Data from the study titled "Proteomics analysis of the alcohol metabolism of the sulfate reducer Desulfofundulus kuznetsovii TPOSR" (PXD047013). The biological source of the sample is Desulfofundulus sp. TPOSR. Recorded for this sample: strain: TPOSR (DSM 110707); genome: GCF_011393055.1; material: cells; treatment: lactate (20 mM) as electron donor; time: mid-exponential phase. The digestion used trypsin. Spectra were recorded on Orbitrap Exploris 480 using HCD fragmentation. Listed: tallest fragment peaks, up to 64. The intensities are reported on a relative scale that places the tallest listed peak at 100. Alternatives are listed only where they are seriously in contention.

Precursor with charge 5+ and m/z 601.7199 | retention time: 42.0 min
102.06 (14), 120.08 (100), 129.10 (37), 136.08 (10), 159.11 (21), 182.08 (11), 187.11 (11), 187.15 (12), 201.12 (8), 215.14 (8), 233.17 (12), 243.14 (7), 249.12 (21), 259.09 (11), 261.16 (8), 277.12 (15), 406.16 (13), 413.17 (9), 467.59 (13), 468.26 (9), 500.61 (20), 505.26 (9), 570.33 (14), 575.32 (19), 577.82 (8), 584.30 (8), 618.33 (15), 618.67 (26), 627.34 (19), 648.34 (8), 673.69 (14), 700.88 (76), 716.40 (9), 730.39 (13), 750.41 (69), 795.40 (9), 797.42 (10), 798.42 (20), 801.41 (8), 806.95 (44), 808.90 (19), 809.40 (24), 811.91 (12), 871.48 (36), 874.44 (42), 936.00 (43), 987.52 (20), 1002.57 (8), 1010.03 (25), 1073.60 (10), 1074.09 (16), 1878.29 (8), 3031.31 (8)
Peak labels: 1002.57 [y8], 570.33 [y9^2], 627.34 [y10^2], 700.88 [y11^2], 467.59 [y11^3], 750.41 [y12^2], 500.61 [y12^3], 806.95 [y13^2], 871.48 [y14^2], 936.00 [y15^2], 187.11 [b2], 874.44 [b8], 987.52 [b9], 618.33 [y10-H2O^2], 159.11 [a2], 187.15 [int(TL-CO)], 201.12 [int(LS)], 215.14 [int(TL)], 233.17 [int(IF-CO)], 243.14 [int(EI)], 249.12 [int(FE-CO)], 259.09 [int(EE)], 261.16 [int(IF)], 277.12 [int(FE)], 406.16 [int(FEE)], 413.17 [int(PDAE)], 102.06 [immonium E], 120.08 [immonium F]
Peptide: VSFKPDAEIFEELVFNHETLSQRLR
Confidence: high, 90%
PTMs: none; Chemical formula: C136H210N36O41; Monoisotopic mass: 3003.5454 Da; Protein match: DNA gyrase subunit B (gyrB, A0A1M6D121); Protein positions: 171-195; Residues whose order the peaks leave open: V1-S2, F3-E8, E18-R25